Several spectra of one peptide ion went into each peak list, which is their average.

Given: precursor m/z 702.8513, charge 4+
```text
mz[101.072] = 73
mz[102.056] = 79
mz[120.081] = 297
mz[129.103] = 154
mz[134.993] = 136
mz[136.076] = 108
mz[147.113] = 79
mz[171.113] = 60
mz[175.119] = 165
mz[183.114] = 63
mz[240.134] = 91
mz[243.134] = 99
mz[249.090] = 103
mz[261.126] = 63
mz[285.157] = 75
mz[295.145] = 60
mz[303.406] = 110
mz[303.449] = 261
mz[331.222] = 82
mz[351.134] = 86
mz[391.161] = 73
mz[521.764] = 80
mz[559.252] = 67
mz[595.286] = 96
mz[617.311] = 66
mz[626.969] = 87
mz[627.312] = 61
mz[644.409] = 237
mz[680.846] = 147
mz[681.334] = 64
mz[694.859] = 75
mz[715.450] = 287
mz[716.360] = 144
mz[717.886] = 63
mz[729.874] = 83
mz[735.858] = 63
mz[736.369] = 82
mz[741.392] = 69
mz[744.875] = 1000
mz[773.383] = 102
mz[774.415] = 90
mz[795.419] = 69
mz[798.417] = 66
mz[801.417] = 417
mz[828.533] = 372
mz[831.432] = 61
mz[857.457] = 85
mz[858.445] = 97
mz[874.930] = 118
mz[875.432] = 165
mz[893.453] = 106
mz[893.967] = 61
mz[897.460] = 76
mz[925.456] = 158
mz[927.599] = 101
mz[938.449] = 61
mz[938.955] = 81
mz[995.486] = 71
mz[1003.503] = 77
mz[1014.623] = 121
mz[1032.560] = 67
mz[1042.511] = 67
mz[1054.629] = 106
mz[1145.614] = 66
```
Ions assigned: a1 at 101.072, imm. E at 102.056, imm. F at 120.081, y1 at 175.119, b3 at 285.157, y2 at 331.222, y17 3+ at 617.311, y12 2+ at 680.846, y13 2+ at 716.360, y14-H2O 2+ at 735.858, y14-NH3 2+ at 736.369, y14 2+ at 744.875, y6 at 774.415, y15 2+ at 801.417, y16 2+ at 874.930, y16 2+ isotope at 875.432, y17-CH4SO 2+ at 893.453, y17-CH4SO 2+ isotope at 893.967, y17 2+ at 925.456, y19 2+ at 1003.503, b10-H2O at 1042.511
Top hit: QGVLEEFGVTM[Oxidation]IGATADAIDKAEDRR
Confidence in the match: high, 90%
Elemental formula: C118H194N34O43S
Matched intensity: 44%
Cleavages seen: 11 of 25
Source protein: Carbamoyl phosphate synthase large chain (carB, P00968)
Location: 105-130
Protein's organism: Escherichia coli
Order taken from the database: Q1-V3, L4-F7, G8-V9, T15-D20, K21-D24

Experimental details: The material is from Escherichia coli. Precursor fragmentation: HCD.